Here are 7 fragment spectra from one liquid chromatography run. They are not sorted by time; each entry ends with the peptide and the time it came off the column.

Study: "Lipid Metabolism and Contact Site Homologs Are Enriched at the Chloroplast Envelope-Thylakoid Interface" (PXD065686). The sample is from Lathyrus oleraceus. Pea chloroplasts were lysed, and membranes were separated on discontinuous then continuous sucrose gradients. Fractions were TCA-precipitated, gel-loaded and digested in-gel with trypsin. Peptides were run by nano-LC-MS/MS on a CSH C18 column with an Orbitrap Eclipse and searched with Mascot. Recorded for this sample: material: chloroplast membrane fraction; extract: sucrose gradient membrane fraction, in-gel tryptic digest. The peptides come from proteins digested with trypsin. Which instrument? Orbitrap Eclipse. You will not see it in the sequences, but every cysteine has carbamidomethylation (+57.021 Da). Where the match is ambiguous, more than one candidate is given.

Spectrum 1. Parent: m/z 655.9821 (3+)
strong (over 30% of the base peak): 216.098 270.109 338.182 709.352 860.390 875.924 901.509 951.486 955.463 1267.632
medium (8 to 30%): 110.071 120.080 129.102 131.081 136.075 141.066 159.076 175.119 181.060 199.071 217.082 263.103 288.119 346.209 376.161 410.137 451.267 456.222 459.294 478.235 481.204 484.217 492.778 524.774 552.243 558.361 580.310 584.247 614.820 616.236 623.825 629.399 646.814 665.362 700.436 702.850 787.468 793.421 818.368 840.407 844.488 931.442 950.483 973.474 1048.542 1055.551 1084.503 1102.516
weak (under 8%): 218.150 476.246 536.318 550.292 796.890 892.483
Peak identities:
  175.119 y(1)
  536.318 y(4)
  665.362 y(5)
  793.421 y(6)
  892.483 y(7)
  1055.551 y(8)
  1267.632 y(10)
  702.850 y(11)^2+
  796.890 y(13)^2+
  840.407 y(14)^2+
  875.924 y(15)^2+
  216.098 b(2)
  931.442 y(16)-NH3^2+
  199.071 b(2)-NH3
  270.109 b(3)-NH3
  110.071 H immonium
  136.075 Y immonium
Peptide candidates:
1. SQASSTHPDYVQEVYVR	0.99
RT (min): 44.9

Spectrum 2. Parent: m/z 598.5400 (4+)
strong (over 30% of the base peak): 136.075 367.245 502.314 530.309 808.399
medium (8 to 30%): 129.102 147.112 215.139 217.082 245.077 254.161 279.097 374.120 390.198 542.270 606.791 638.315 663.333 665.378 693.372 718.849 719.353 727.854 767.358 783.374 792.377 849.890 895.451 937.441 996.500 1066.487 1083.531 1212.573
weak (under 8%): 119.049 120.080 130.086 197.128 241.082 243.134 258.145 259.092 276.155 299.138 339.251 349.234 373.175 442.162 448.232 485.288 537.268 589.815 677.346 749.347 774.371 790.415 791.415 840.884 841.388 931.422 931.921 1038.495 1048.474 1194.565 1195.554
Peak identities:
  147.112 y(1)
  276.155 y(2)
  390.198 y(3)
  537.268 y(4)
  638.315 y(5)
  767.358 y(6)
  895.451 y(7)
  448.232 y(7)^2+
  996.500 y(8)
  1083.531 y(9)
  542.270 y(9)^2+
  1212.573 y(10)
  606.791 y(10)^2+
  663.333 y(11)^2+
  727.854 y(12)^2+
  792.377 y(13)^2+
  849.890 y(14)^2+
  931.422 y(15)^2+
  254.161 b(2)
  367.245 b(3)
  530.309 b(4)
  693.372 b(5)
  808.399 b(6)
  937.441 b(7)
  1066.487 b(8)
  129.102 y(1)-H2O
  130.086 y(1)-NH3
  258.145 y(2)-H2O
  373.175 y(3)-NH3
  749.347 y(6)-H2O
  1194.565 y(10)-H2O
  1195.554 y(10)-NH3
  718.849 y(12)-H2O^2+
  783.374 y(13)-H2O^2+
  840.884 y(14)-H2O^2+
  349.234 b(3)-H2O
  1048.474 b(8)-H2O
  339.251 a(3)
  502.314 a(4)
  665.378 a(5)
  1038.495 a(8)
  215.139 internal EI-CO
  217.082 internal ES
  241.082 internal EE-H2O
  243.134 internal EI
  245.077 internal DE
  259.092 internal EE
  279.097 internal YD
  374.120 internal DEE
  442.162 internal YYD
  120.080 F immonium
  136.075 Y immonium
  719.353 y(12)-H2O^2+ iso1
  841.388 y(14)-H2O^2+ iso1
  931.921 y(15)^2+ iso1
Peptide candidates:
1. RPIYYDEEIESTKETFNEK	0.99
RT (min): 55.4

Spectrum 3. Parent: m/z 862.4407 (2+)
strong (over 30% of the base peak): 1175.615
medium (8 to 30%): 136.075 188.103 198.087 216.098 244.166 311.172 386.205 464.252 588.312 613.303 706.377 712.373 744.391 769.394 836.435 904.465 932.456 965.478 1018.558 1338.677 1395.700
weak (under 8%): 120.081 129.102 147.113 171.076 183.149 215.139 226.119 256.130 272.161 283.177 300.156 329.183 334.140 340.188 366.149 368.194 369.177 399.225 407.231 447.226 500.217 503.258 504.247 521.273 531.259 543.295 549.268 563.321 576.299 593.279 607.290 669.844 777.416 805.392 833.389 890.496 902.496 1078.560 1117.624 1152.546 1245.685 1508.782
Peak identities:
  147.113 y(1)
  244.166 y(2)
  407.231 y(3)
  464.252 y(4)
  563.321 y(5)
  836.435 y(7)
  965.478 y(8)
  1078.560 y(9)
  1175.615 y(10)
  588.312 y(10)^2+
  1338.677 y(11)
  669.844 y(11)^2+
  1395.700 y(12)
  1508.782 y(13)
  216.098 b(2)
  329.183 b(3)
  386.205 b(4)
  549.268 b(5)
  129.102 y(1)-H2O
  447.226 y(4)-NH3
  198.087 b(2)-H2O
  311.172 b(3)-H2O
  368.194 b(4)-H2O
  369.177 b(4)-NH3
  531.259 b(5)-H2O
  188.103 a(2)
  521.273 a(5)
  215.139 internal TL
  272.161 internal TLG
  340.188 internal PIE
  500.217 internal PIEC
  613.303 internal PIECL
  712.373 internal PIECLV
  136.075 Y immonium
Peptide candidates:
1. NTLGYPIECLVGYPK	0.99
RT (min): 89.6

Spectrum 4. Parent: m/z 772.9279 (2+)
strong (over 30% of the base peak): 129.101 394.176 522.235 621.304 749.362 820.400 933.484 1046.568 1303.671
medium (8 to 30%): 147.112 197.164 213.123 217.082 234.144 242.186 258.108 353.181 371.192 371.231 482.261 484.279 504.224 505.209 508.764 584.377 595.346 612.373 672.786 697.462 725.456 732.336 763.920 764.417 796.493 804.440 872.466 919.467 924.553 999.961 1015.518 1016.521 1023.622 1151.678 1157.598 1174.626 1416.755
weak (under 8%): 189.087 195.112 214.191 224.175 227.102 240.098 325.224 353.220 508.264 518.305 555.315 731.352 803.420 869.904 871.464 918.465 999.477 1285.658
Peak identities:
  147.112 y(1)
  234.144 y(2)
  394.176 y(3)
  522.235 y(4)
  621.304 y(5)
  749.362 y(6)
  820.400 y(7)
  933.484 y(8)
  1046.568 y(9)
  1174.626 y(10)
  1303.671 y(11)
  1416.755 y(12)
  242.186 b(2)
  371.231 b(3)
  612.373 b(5)
  725.456 b(6)
  796.493 b(7)
  924.553 b(8)
  1023.622 b(9)
  1151.678 b(10)
  129.101 y(1)-H2O
  504.224 y(4)-H2O
  505.209 y(4)-NH3
  731.352 y(6)-H2O
  732.336 y(6)-NH3
  1157.598 y(10)-NH3
  1285.658 y(11)-H2O
  224.175 b(2)-H2O
  353.220 b(3)-H2O
  482.261 b(4)-NH3
  595.346 b(5)-NH3
  214.191 a(2)
  584.377 a(5)
  697.462 a(6)
  763.920 parent-H2O^2+
  764.417 parent-NH3^2+
  240.098 internal EQ-H2O
  258.108 internal EQ
  353.181 internal IEQ-H2O
  371.192 internal IEQ
  484.279 internal IEQL
Peptide candidates:
1. KIEQLLAQVQCSK	0.99
RT (min): 52.6

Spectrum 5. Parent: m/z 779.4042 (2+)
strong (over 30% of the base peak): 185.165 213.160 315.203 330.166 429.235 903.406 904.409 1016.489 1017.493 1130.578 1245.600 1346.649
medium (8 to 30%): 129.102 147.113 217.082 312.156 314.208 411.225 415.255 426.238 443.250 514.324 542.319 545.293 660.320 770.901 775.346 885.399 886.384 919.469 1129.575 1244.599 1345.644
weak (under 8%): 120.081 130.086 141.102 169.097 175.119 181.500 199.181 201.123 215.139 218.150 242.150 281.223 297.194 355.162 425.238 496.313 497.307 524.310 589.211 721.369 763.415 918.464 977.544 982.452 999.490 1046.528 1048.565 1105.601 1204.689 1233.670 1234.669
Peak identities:
  147.113 y(1)
  218.150 y(2)
  315.203 y(3)
  545.293 y(5)
  660.320 y(6)
  775.346 y(7)
  903.406 y(8)
  1016.489 y(9)
  1129.575 y(10)
  1244.599 y(11)
  1345.644 y(12)
  213.160 b(2)
  314.208 b(3)
  429.235 b(4)
  542.319 b(5)
  129.102 y(1)-H2O
  130.086 y(1)-NH3
  201.123 y(2)-NH3
  297.194 y(3)-H2O
  426.238 y(4)-H2O
  885.399 y(8)-H2O
  886.384 y(8)-NH3
  411.225 b(4)-H2O
  524.310 b(5)-H2O
  185.165 a(2)
  514.324 a(5)
  141.102 internal PA-CO
  169.097 internal PA
  215.139 internal LT
  217.082 internal TD
  242.150 internal IQ
  312.156 internal LTD-H2O
  330.166 internal LTD
  443.250 internal LTDI
  904.409 y(8) iso1
Peptide candidates:
1. VLTDIIQDDTEPAK	0.99
RT (min): 65.4

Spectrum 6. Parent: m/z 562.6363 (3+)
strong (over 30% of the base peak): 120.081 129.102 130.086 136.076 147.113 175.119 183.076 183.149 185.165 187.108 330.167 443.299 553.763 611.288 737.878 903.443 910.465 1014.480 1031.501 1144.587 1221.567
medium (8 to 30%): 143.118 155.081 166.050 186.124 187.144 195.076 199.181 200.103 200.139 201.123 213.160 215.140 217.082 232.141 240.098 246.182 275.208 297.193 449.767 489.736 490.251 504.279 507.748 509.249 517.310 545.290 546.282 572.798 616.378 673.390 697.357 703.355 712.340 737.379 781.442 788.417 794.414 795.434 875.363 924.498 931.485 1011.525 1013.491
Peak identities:
  147.113 y(1)
  275.208 y(2)
  443.299 y(4)
  673.390 y(6)
  788.417 y(7)
  903.443 y(8)
  1031.501 y(9)
  1144.587 y(10)
  572.798 y(10)^2+
  737.379 y(13)^2+
  213.160 b(2)
  129.102 y(1)-H2O
  130.086 y(1)-NH3
  1013.491 y(9)-H2O
  1014.480 y(9)-NH3
  507.748 y(9)-NH3^2+
  185.165 a(2)
  297.193 internal PAK
  330.167 internal LTD
  737.878 y(13)^2+ iso1
Peptide candidates:
1. VLTDIIQDDTEPAKK	0.99
RT (min): 54.1

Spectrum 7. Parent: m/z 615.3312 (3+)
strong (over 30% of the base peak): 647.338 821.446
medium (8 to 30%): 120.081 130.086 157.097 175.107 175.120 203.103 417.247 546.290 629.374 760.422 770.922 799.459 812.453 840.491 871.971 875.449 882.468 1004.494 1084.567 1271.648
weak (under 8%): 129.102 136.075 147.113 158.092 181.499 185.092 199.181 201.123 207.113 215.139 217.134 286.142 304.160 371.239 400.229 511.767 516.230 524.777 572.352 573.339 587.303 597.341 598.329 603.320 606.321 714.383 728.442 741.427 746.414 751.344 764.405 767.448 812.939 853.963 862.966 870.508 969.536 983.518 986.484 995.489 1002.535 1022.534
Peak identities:
  175.120 y(1)
  304.160 y(2)
  417.247 y(3)
  546.290 y(4)
  647.338 y(5)
  760.422 y(6)
  875.449 y(7)
  1004.494 y(8)
  1271.648 y(11)
  821.446 y(14)^2+
  871.971 y(15)^2+
  203.103 b(2)
  573.339 b(5)
  741.427 b(7)
  840.491 b(8)
  969.536 b(9)
  1084.567 b(10)
  770.922 b(14)^2+
  158.092 y(1)-NH3
  986.484 y(8)-H2O
  812.939 y(14)-NH3^2+
  862.966 y(15)-H2O^2+
  185.092 b(2)-H2O
  286.142 b(3)-H2O
  175.107 a(2)
  215.139 internal TL
  371.239 internal TLR
Peptide candidates:
1. TTTLRPAVEDLTELER	0.99
RT (min): 71.9